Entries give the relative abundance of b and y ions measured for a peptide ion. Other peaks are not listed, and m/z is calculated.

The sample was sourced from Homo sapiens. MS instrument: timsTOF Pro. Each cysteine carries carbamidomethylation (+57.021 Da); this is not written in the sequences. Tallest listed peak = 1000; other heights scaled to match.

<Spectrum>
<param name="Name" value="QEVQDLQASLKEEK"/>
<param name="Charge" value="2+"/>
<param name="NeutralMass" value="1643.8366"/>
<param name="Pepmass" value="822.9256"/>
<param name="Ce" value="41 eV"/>
<mzs>276.155 405.198 533.293 646.377 733.409 804.446 932.505 1045.589</mzs>
<intensities>1000 445 765 428 555 420 866 647</intensities>
<assignment>"y2" "y3" "y4" "y5" "y6" "y7" "y8" "y9"</assignment>
</Spectrum>

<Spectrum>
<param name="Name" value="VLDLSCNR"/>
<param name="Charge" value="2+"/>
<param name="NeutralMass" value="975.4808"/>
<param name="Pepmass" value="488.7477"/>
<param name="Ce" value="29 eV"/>
<mzs>289.162 328.187 449.193 536.225 649.309 764.336 877.420</mzs>
<intensities>190 304 183 515 143 1000 951</intensities>
<assignment>"y2" "b3" "y3" "y4" "y5" "y6" "y7"</assignment>
</Spectrum>

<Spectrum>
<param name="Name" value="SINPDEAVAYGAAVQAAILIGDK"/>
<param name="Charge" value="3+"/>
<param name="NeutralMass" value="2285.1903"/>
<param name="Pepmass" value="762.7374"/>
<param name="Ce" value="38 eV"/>
<mzs>315.166 319.161 432.245 545.329 656.289 658.413 727.326 729.451 730.909 800.488 897.431 928.546 1027.615 1098.652 1117.516 1226.710 1259.590</mzs>
<intensities>500 326 594 630 630 681 688 515 348 558 80 1000 319 341 159 188 239</intensities>
<assignment>"b3" "y3" "y4" "y5" "b6" "y6" "b7" "y7" "y15++" "y8" "b9" "y9" "y10" "y11" "b11" "y13" "b13"</assignment>
</Spectrum>

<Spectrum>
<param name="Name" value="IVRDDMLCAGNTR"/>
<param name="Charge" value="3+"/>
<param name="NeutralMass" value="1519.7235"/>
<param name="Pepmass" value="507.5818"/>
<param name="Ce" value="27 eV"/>
<mzs>276.167 390.210 447.231 518.268 599.315 654.793 678.299 704.327 730.355 791.383 843.439</mzs>
<intensities>539 523 672 352 367 688 758 1000 484 727 547</intensities>
<assignment>"y2" "y3" "y4" "y5" "b5" "y11++" "y6" "y12++" "b6" "y7" "b7"</assignment>
</Spectrum>

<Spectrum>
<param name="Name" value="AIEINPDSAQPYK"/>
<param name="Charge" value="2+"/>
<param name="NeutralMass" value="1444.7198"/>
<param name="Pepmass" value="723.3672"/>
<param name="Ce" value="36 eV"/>
<mzs>310.176 314.171 407.229 427.255 535.287 541.298 606.325 693.357 808.384 840.410 905.436 911.447 1019.479 1039.505 1132.563 1261.606</mzs>
<intensities>113 527 495 409 230 178 154 311 263 110 1000 85 493 87 213 225</intensities>
<assignment>"y2" "b3" "y3" "b4" "y4" "b5" "y5" "y6" "y7" "b8" "y8" "b9" "y9" "b10" "y10" "y11"</assignment>
</Spectrum>

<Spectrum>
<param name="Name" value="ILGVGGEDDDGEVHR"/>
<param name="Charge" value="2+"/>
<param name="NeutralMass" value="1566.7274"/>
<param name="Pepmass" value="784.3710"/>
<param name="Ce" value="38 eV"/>
<mzs>312.178 383.265 540.289 712.337 741.378 942.391 1128.455 1185.477 1341.567</mzs>
<intensities>701 812 278 542 257 493 1000 354 174</intensities>
<assignment>"y2" "b4" "y4" "y6" "b8" "y8" "y10" "y11" "y13"</assignment>
</Spectrum>

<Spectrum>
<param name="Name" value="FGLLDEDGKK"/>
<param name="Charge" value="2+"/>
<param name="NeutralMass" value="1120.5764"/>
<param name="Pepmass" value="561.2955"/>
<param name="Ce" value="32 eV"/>
<mzs>275.208 318.181 332.229 447.256 546.292 576.299 675.335 691.326 790.362 804.410 917.494 974.515 975.478</mzs>
<intensities>547 328 340 279 253 294 302 1000 434 725 128 400 294</intensities>
<assignment>"y2" "b3" "y3" "y4" "b5" "y5" "b6" "y6" "b7" "y7" "y8" "y9" "b9"</assignment>
</Spectrum>

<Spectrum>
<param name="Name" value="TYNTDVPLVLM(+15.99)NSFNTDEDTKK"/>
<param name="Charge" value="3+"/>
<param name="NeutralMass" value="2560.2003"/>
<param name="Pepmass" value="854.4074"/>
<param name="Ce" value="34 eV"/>
<mzs>265.118 376.255 379.161 480.209 595.236 620.325 694.304 791.357 829.391 836.400 904.441 934.459 950.443 983.993 1041.507 1092.031 1097.511 1116.594 1149.052 1298.586 1445.621</mzs>
<intensities>713 371 421 589 465 361 574 332 416 505 208 1000 436 446 495 54 352 267 817 560 376</intensities>
<assignment>"b2" "y3" "b3" "b4" "b5" "y5" "b6" "b7" "y14++" "y7" "b8" "y16++" "y8" "y17++" "y18++" "y19++" "y9" "b10" "y20++" "y11" "y12"</assignment>
</Spectrum>

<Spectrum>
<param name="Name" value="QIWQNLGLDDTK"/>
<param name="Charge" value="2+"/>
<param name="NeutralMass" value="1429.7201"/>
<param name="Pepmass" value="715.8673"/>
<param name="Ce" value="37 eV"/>
<mzs>248.160 478.214 556.288 591.298 648.320 670.331 761.404 875.447 1003.505 1189.585</mzs>
<intensities>684 529 252 490 1000 432 652 716 800 632</intensities>
<assignment>"y2" "y4" "b4" "y5" "y6" "b5" "y7" "y8" "y9" "y10"</assignment>
</Spectrum>

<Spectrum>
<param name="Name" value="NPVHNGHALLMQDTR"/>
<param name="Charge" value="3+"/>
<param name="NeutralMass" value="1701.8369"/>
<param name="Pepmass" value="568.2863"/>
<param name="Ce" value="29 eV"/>
<mzs>276.167 311.171 378.680 414.199 448.230 470.741 519.252 619.295 650.293 656.833 696.844 714.346 746.378 763.377 794.904 827.391 876.461 940.475 947.498 1053.559 1084.557 1141.578 1255.621</mzs>
<intensities>484 435 1000 808 230 721 795 584 472 56 422 410 609 342 410 224 950 348 348 130 199 422 317</intensities>
<assignment>"y2" "b3" "b7++" "b8++" "b4" "b9++" "y4" "b6" "y5" "b12++" "y12++" "b13++" "y13++" "y6" "y14++" "b8" "y7" "b9" "y8" "b10" "y9" "y10" "y11"</assignment>
</Spectrum>

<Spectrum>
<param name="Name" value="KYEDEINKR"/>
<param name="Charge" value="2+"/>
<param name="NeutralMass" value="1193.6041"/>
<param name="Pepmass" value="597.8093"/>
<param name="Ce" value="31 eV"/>
<mzs>292.166 417.257 421.208 530.341 536.235 659.383 665.278 774.410 778.362 903.453 1020.500 1066.516</mzs>
<intensities>222 274 242 382 265 452 145 1000 79 651 131 247</intensities>
<assignment>"b2" "y3" "b3" "y4" "b4" "y5" "b5" "y6" "b6" "y7" "b8" "y8"</assignment>
</Spectrum>

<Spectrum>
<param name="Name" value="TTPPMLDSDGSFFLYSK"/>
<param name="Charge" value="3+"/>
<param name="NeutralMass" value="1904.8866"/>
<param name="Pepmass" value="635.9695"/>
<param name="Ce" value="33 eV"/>
<mzs>234.145 397.208 510.292 528.249 641.333 657.361 756.360 804.429 843.392 852.403 948.483 1063.510 1265.568</mzs>
<intensities>1000 579 436 526 842 820 557 579 782 617 496 429 383</intensities>
<assignment>"y2" "y3" "y4" "b5" "b6" "y5" "b7" "y6" "b8" "y15++" "y8" "y9" "y11"</assignment>
</Spectrum>